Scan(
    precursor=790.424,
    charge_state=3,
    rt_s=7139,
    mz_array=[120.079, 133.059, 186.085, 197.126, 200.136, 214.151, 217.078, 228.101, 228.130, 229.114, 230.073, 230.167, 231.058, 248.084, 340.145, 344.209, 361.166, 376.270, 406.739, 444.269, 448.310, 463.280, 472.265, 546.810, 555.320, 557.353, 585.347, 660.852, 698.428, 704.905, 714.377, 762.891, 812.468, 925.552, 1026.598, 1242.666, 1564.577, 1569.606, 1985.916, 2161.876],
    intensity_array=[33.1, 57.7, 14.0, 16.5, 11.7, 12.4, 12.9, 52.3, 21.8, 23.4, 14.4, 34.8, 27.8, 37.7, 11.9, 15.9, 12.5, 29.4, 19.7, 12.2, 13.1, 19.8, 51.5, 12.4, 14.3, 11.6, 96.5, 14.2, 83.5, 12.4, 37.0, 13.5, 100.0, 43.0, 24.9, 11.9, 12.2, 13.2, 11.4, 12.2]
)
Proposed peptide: (+229.16)-NQILNLTTDNANILLQIDN
Posterior probability: 99%
Modified residues: a TMT 6/10/11-plex tag on the N-terminus
Elemental formula: C99[13C]4H174N27[15N]O35
Calculated mass: 2368.2801 Da
Cleavages seen: 11 of 18
Protein: Keratin, type I cytoskeletal 10 (KRT10, P13645)
Species: Homo sapiens
Peak assignments:
133.059: y(1)
186.085: internal NA
200.136: internal LN-CO
217.078: internal TD
228.130: internal LN
229.114: internal ID
230.073: y(2)-H2O
230.167: whole tag
231.058: y(2)-NH3
248.084: y(2)
344.209: b(1)
361.166: y(3)
444.269: a(2)
472.265: b(2)
557.353: a(3)
585.347: b(3)
698.428: b(4)
812.468: b(5)
925.552: b(6)
1026.598: b(7)
1242.666: b(9)

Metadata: The sample material stems from Mus musculus. Recorded for this sample: run type: fraction series; material: striatum; mixed conditions: vehicle + L-dopa and sitagliptin + L-dopa; fraction: fraction 07. The proteins had been digested by trypsin. Spectra were recorded on Orbitrap Exploris 240 using HCD fragmentation.